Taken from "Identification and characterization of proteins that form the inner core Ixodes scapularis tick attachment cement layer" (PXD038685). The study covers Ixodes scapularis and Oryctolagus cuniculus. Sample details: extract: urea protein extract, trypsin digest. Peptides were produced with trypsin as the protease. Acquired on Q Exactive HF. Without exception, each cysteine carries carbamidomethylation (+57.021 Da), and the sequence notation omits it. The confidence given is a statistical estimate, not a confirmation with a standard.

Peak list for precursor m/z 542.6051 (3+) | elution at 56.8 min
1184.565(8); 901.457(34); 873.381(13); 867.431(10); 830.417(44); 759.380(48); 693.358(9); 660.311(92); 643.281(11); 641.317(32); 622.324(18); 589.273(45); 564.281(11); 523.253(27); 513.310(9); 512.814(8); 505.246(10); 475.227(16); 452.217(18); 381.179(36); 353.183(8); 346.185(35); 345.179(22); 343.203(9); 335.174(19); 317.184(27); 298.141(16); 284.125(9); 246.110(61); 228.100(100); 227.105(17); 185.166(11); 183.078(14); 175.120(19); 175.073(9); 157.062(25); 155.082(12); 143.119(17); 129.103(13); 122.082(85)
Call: SSAVPGPEAAVANEGNR (99%)
Formula: C66H108N22O26
Theoretical neutral mass: 1624.7805 Da
Cleavages seen: 13 of 16
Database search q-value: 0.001
Protein: Cuticular protein, putative (8026846, B7PA48)
Residues: 105-121
Measured neutral mass: 1624.793 Da
Residues whose order the peaks leave open: P7-E8, G15-N16
What each peak is: PG internal 155.082, b2-H2O 157.062, b2 175.073, y1 175.120, PE internal 227.105, b3-H2O 228.100, b3 246.110, GPE internal 284.125, PEA internal 298.141, a4 317.184, b4 345.179, y3 346.185, PGPE internal 381.179, PGPEA internal 452.217, y4 475.227, PGPEAA internal 523.253, y11++ 564.281, y5 589.273, y13++ 641.317, y6-NH3 643.281, y6 660.311, y7 759.380, y8 830.417, b10 867.431, y9 901.457, y12 1184.565